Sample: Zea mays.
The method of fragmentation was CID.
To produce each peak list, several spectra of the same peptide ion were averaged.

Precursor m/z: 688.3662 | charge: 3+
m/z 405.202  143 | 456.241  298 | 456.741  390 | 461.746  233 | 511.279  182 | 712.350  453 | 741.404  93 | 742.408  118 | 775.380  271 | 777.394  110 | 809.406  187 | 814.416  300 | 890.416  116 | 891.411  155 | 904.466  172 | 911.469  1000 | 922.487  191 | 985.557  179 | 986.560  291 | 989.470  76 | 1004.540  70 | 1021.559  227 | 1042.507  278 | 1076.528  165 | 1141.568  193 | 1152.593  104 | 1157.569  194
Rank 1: LNLEQNPLVMPPEDIVNK [very likely, 90%]
Mods: none
Explained intensity: 56%
Bonds covered: 6 of 17
Peak labels: y7+ at 814.416, y8+ at 911.469, y8++ at 456.241, y9+ at 1042.507, y10+ at 1141.568, b6+ at 712.350, b7+ at 809.406, b8+ at 922.487, b9+ at 1021.559, b10+ at 1152.593, b8-H2O+ at 904.466, b9-NH3+ at 1004.540